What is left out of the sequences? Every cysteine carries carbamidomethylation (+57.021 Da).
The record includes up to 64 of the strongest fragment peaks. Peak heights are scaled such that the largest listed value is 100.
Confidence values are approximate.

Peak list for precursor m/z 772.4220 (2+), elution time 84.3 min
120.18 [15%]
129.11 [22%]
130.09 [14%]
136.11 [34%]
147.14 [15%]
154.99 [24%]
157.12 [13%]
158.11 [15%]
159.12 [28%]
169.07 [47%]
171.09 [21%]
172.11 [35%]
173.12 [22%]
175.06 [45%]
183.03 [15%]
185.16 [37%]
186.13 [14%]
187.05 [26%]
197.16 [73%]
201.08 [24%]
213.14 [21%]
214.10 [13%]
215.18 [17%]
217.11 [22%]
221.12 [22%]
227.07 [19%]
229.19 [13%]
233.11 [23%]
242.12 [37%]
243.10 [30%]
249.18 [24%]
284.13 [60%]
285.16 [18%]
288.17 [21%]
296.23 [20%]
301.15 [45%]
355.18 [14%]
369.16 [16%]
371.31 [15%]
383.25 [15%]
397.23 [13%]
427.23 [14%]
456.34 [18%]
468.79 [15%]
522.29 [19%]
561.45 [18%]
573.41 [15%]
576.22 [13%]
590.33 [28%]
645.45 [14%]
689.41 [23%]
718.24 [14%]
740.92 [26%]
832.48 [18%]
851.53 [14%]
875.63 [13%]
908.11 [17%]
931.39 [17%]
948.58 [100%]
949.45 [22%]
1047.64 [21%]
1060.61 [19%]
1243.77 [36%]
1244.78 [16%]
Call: NGEPVVPLTDYVLK - 0.99
Share of listed intensity explained: 33%
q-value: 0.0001
Protein match: Putative glutamate--cysteine ligase 2-3 (MSMEG_5590, A0R3T8)
Position in protein: 260-273
Protein's organism: Mycolicibacterium smegmatis
Residues whose order the peaks leave open: N1-G2, P4-V5, L8-D10, Y11-L13
Interpreted peaks:
ion	m/z
y8	948.58
b3-NH3	284.13
b3	301.15
y2-H2O	242.12
y11	1243.77
b2	172.11
imm(Y)	136.11
b2-NH3	154.99
y1-H2O	129.11
y8 M+1	949.45
y9	1047.64
y4	522.29
y11 M+1	1244.78
y1	147.14
y7	851.53

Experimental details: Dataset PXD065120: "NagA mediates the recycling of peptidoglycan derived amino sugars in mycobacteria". Source organism: Mycolicibacterium smegmatis. The sample: material: whole cells; medium: Middlebrook 7H9; time: mid-exponential phase (OD600 0.8); genotype: wild type. Proteins were digested with trypsin. Spectrometer: Orbitrap Fusion. Expect fragment mass errors of up to 0.5 m/z.